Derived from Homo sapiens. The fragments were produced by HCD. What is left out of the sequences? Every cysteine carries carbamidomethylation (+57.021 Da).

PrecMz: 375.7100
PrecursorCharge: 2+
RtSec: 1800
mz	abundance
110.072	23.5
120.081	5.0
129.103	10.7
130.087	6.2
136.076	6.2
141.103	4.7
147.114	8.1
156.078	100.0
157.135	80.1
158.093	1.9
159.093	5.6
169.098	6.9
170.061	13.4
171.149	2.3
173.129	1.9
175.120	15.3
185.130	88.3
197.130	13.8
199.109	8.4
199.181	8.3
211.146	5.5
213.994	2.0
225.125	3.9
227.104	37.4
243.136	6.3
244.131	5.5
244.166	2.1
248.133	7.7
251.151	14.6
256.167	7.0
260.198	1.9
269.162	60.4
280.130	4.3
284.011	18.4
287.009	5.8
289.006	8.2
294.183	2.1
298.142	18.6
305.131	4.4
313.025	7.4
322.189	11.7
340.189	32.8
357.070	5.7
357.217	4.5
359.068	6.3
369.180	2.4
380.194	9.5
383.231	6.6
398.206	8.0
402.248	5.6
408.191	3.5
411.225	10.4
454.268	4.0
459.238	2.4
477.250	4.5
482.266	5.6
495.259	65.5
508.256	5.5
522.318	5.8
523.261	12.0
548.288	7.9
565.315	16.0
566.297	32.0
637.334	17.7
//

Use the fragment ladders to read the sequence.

A precursor at m/z 375.7100 with charge 2+ means a neutral mass of 749.405 Da.

The y series goes from the C-terminus, and its starting value is water plus a proton (19.018):
y1 156.078: +137.060 = H
y2 269.162: +113.084 = L/I
y3 398.206: +129.044 = E
y4 495.259: +97.053 = P
y5 566.297: +71.038 = A
y6 637.334: +71.037 = A
Interval from the last y ion to the full peptide (MH+): 113.08 = L/I

b series read N-terminus first; origin at a proton (1.007):
b2 185.130: +184.123 = a gap that could be A + L/I
b3 256.167: +71.037 = A
b5 482.266: +226.099 = a gap that could be E + P
(MH+ - H2O) less the final b ion: 250.14 = a gap that could be H + L/I

The match is the peptide IAAPELH. Its calculated mass is 749.407 Da. The ladders do not distinguish L from I.

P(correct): 0.90
Identified fragments:
y1 156.078
y2 269.162
y3 398.206
y4 495.259
y4^2 248.133
y5 566.297
y6 637.334
b2 185.130
b3 256.167
b5 482.266
y2-18 251.151
y3-18 380.194
y4-18 477.250
y5-18 548.288
a2 157.135
a5 454.268
int AP-28 141.103
int AP 169.098
int PE-28 199.109
int EL-18 225.125
int PE 227.104
int EL 243.136
int APE-18 280.130
int APE 298.142
int PEL 340.189
int AAPE 369.180
int APEL 411.225
Imm-H 110.072